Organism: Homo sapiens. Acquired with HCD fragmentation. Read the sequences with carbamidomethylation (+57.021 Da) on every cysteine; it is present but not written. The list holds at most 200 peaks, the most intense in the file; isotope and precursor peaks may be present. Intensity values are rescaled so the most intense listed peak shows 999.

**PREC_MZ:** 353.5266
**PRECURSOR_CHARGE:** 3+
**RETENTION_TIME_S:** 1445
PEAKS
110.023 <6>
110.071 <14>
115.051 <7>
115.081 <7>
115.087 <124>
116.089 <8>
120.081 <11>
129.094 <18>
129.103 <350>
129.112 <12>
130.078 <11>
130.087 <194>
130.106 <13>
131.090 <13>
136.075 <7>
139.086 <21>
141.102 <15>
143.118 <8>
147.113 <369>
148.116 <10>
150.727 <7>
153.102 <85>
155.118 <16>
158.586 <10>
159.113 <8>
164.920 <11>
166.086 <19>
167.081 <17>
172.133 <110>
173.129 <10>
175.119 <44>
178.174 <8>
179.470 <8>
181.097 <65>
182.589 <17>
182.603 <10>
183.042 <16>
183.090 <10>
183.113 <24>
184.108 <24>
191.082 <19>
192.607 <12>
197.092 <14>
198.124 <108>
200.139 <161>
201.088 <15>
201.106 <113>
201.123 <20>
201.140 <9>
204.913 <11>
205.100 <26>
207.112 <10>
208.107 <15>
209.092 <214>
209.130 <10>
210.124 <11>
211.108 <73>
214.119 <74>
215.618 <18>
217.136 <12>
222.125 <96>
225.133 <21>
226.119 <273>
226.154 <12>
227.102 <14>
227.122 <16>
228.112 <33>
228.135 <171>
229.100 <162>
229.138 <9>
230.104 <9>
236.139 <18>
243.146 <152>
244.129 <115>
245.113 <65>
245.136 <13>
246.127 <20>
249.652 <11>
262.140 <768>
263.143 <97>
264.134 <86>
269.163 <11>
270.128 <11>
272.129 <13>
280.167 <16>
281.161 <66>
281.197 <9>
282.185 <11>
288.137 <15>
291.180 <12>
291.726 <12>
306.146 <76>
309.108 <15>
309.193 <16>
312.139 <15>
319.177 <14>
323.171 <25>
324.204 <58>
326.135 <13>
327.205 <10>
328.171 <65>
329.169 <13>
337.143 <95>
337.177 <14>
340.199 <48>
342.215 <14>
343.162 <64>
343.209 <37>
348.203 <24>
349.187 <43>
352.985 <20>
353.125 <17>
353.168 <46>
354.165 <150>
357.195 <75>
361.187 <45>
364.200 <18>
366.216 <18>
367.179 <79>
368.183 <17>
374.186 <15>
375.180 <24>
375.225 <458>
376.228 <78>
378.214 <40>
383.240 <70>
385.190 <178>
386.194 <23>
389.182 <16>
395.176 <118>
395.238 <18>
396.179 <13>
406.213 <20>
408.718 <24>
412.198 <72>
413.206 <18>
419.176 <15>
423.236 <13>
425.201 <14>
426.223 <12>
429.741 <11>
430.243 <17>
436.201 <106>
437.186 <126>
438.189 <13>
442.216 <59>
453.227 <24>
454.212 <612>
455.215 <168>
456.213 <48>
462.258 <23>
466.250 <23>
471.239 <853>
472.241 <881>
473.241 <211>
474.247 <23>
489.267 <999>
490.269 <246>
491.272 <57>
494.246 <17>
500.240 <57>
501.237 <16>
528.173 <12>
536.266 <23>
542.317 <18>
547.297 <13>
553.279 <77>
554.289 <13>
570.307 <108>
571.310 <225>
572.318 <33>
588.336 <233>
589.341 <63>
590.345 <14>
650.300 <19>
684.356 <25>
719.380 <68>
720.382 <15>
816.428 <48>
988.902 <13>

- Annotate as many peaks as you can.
  y4: 489.267
y4-NH3: 472.241
b4: 471.239
y2: 262.140
b4-NH3: 454.212
y3: 375.225
y1: 147.113
y1-H2O: 129.103
b2-NH3: 226.119
y4 iso1: 490.269
y5: 588.336
y5-NH3: 571.310
y4-NH3 iso1: 473.241
y1-NH3: 130.087
internal NL: 228.135
b4-NH3 iso1: 455.215
internal PM: 229.100
internal NL-CO: 200.139
b2: 243.146
y2-H2O: 244.129
internal PM-CO: 201.106
b5: 570.307
y2 iso1: 263.143
y3 iso1: 376.228
b5-NH3: 553.279
internal KPM: 357.195
internal VN: 214.119
y6: 719.380
y2-NH3: 245.113
internal PMV: 328.171
internal NLD: 343.162
y5 iso1: 589.341
y4 iso2: 491.272
b3: 340.199
y7: 816.428
y5-NH3 iso1: 572.318
b3-NH3: 323.171
b6: 684.356
b4-H2O: 453.227
y7²⁺: 408.718
y4-NH3 iso2: 474.247
b2-H2O: 225.133
a5: 542.317
b2-NH3 iso1: 227.122
y6 iso1: 720.382
y5 iso2: 590.345
y4²⁺: 245.136
y1-NH3 iso1: 131.090
internal KP: 226.154
internal VNL: 327.205
y1 iso1: 148.116
internal PM iso1: 230.104
internal NL iso1: 229.138

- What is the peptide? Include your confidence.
  NKPMVNLDK (almost certain)

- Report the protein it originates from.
  SAP domain-containing ribonucleoprotein (SARNP, P82979), residues 141 to 149.

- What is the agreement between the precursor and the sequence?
  The computed m/z is 353.5269; the error is therefore -1.0 ppm.

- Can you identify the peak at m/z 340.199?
  m/z 340.199, ion b3, the first 3 residues (NKP), charge 1+.

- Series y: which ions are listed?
  y1, y2, y3, y4, y5, y6 and y7.